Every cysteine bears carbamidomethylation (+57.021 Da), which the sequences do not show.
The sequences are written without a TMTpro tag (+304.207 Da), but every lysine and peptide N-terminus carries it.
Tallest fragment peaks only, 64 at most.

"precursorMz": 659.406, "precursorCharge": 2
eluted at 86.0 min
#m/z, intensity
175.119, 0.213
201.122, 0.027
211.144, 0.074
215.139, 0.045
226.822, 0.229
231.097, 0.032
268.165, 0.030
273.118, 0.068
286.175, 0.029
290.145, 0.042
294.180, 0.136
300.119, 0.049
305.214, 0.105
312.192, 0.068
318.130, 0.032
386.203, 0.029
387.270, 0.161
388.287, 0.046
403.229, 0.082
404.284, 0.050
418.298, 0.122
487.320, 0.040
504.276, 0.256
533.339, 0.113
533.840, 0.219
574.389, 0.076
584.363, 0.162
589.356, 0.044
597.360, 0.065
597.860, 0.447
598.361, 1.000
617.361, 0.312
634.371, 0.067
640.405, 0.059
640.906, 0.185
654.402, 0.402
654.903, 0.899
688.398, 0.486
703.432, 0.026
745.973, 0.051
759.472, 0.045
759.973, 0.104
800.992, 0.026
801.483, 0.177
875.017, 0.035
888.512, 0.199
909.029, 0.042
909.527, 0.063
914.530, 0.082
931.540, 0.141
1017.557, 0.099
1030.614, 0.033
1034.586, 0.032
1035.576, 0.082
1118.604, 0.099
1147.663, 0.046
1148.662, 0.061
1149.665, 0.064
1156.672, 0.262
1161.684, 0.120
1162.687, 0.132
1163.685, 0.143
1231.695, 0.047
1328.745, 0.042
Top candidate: VGLIEDVLR
Probability: 0.90
PTMs: only the fixed ones
Elemental formula: C53[13C]7H105N13[15N]2O17
Share of listed intensity explained: 10%
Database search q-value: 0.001
Protein's organism: Bdellovibrio bacteriovorus
Stretches of unproven order: G2-L3, I4-D6
Labelled peaks: 175.119 (y1), 387.270 (y3), 931.540 (b6), 305.214 (intact tag), 914.530 (y8), 574.389 (b3), 404.284 (b1), 1030.614 (b7)
Looks chimeric with: LSEKELPLTESLALTIDR/4 at m/z 659.89, with 290.145 (y2), 403.229 (y3), 504.276 (y4), 617.361 (y5), 634.371 (b3), 688.398 (y6), 801.483 (y7), 888.512 (y8), 1017.557 (y9), 1118.604 (y10), 1231.695 (y11), 1328.745 (y12)

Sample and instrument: Derived from Bdellovibrio bacteriovorus HD100. Protease used: trypsin. Spectra from Orbitrap Fusion Lumos.